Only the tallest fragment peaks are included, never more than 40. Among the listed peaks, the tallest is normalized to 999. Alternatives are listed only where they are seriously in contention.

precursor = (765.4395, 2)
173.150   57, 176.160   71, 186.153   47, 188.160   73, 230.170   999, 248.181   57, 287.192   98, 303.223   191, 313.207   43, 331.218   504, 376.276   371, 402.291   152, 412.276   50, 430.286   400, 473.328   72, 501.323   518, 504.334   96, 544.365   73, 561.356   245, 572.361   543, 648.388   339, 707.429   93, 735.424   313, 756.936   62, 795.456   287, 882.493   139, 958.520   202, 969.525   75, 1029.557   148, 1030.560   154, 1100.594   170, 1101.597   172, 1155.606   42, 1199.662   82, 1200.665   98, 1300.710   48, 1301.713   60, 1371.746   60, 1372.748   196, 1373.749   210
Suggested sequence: (tmt)-TVAAYFSGQK(tmt)
Reliability: 0.99
Alternatives: nothing close
Chemical formula: C65[13C]8H114N14[15N]2O19; Calculated mass: 1528.8655 Da; Explained intensity: 85%; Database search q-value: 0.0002; Observed mass: 1528.864 Da; Order taken from the database: none
Fragment annotation: 230.17 intact tag | 572.36 b4 | 501.32 b3 | 331.22 b1 | 430.29 b2 | 376.28 y1 | 648.39 y4 | 735.42 b5 | 795.46 y5 | 561.36 y3 | 958.52 y6 | 303.22 a1 | 1101.60 y8 iso1 | 1100.59 y8 | 1030.56 y7 iso1 | 402.29 a2 | 1029.56 y7 | 882.49 b6 | 1200.67 y9 iso1 | 504.33 y2 | 707.43 a5 | 1199.66 y9 | 969.53 b7 | 544.37 a4 | 473.33 a3 | 412.28 b2-18

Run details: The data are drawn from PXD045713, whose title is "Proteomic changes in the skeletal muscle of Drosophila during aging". Sample source (organism): Drosophila melanogaster. The sample: run type: fraction series; strain: w1118; material: thorax (skeletal muscle), male; mixed conditions: age 1 week and 8 weeks; fraction: 12. The digest was prepared with trypsin. Spectra from Orbitrap Fusion, fragmentation method HCD.